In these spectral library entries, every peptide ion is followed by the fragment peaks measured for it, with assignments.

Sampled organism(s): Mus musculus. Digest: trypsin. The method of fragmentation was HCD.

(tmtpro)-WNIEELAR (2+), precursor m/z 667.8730
<peaks>
120.081 = 1.1
158.092 = 4.6 [y1-NH3]
159.092 = 2.1 [immonium W]
175.119 = 19.6 [y1]
200.139 = 1.1
229.130 = 4.0 [y2-NH3]
230.170 = 2.4
232.177 = 2.0
233.180 = 2.8
246.157 = 2.4 [y2]
259.093 = 2.1
305.215 = 3.1 [cleaved tag]
342.213 = 2.1 [y3-NH3]
359.240 = 9.1 [y3]
359.715 = 1.5
372.176 = 1.0 [int IEE]
424.236 = 2.2
451.321 = 1.7
463.299 = 2.6 [a1]
486.220 = 1.1 [int NIEE]
488.283 = 11.2 [y4]
488.756 = 1.3
491.294 = 6.2 [b1]
605.338 = 8.9 [b2]
617.325 = 2.3 [y5]
645.375 = 1.1
646.862 = 1.6
658.867 = 2.5 [parent-H2O^2]
659.362 = 3.3 [parent-NH3^2]
690.425 = 1.3 [a3]
718.421 = 9.1 [b3]
730.408 = 3.0 [y6]
819.467 = 1.1 [a4]
827.425 = 3.0 [y7-NH3]
844.453 = 9.2 [y7]
847.464 = 12.1 [b4]
948.508 = 1.1 [a5]
976.506 = 18.3 [b5]
1030.532 = 4.5
1089.590 = 7.2 [b6]
1102.565 = 5.5
1105.577 = 4.4
1155.582 = 1.1
1156.580 = 6.9
1157.579 = 7.5
1160.629 = 5.1 [b7]
1161.594 = 1.6
1162.597 = 2.1
1172.607 = 6.8
1173.603 = 59.5
1174.603 = 100.0
1177.613 = 22.2
1179.621 = 24.2
1202.601 = 4.2
1203.602 = 6.8
</peaks>
Confidence: 99%

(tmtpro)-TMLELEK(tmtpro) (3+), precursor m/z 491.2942
<peaks>
194.648 = 1.8
197.128 = 6.2
215.139 = 12.7 [int LE-CO]
225.124 = 1.9 [int LE-H2O]
226.164 = 2.5 [y1^2]
230.170 = 3.4
232.177 = 1.3
233.180 = 1.7
243.134 = 12.1 [int LE]
267.163 = 1.1
281.680 = 11.4 [y2-H2O^2]
305.215 = 6.0 [cleaved tag]
325.697 = 1.5
347.227 = 1.7 [y3^2]
362.236 = 1.1
388.252 = 2.1
388.288 = 3.2
390.218 = 1.3
406.262 = 15.6 [b1]
450.318 = 2.7
451.320 = 65.4 [y1]
493.277 = 1.2
509.308 = 3.3 [a2]
519.293 = 4.3 [b2-H2O]
536.299 = 2.2
537.303 = 53.6 [b2]
562.352 = 13.3 [y2-H2O]
579.360 = 2.7
580.363 = 61.5 [y2]
622.392 = 5.4 [a3]
649.383 = 1.8
650.387 = 46.9 [b3]
657.426 = 1.3
675.436 = 1.1 [y3-H2O]
692.444 = 1.1
693.447 = 22.1 [y3]
751.435 = 8.3 [a4]
778.428 = 3.8
779.381 = 1.4
779.429 = 100.0 [b4]
804.479 = 4.8 [y4-H2O]
822.489 = 5.1 [y4]
892.514 = 7.8 [b5]
</peaks>
Confidence: 99%